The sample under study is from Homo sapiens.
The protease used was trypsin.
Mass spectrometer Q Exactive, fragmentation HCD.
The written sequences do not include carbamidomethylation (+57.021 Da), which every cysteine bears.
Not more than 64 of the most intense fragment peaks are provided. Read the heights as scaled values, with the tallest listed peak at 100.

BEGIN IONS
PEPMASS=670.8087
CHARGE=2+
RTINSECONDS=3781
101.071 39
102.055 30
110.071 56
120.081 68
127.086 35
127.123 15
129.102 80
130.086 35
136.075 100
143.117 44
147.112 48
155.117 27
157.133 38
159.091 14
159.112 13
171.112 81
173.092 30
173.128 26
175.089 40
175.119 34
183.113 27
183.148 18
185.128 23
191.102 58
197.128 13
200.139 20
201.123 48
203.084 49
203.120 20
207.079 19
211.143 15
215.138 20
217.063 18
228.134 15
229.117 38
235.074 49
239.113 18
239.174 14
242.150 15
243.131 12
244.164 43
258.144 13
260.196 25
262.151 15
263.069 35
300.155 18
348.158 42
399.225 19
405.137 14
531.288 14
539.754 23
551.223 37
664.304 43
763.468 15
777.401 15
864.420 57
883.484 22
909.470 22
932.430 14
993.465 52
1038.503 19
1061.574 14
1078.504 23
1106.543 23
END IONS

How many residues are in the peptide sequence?
Residues: 11.

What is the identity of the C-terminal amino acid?
That is arginine (R).

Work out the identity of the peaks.
175.119 = y1 +R, 262.151 = y2 +S, 551.223 = y4 +CE, 664.304 = y5 +I, 864.420 = y7 +SL, 993.465 = y8 +E, 1106.543 = y9 +L, 235.074 = b2 +M[Oxidation]S, 348.158 = b3 +L, 217.063 = b2-18, 932.430 = b8-18, 207.079 = a2, 102.055 = imm(E)

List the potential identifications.
M[Oxidation]SLESLICESR
Match confidence: 99%

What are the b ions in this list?
b2 and b3.

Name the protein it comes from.
Unconventional myosin-VI (MYO6, Q9UM54), residues 603 to 613.

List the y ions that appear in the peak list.
y1, y2, y4, y5, y7, y8 and y9.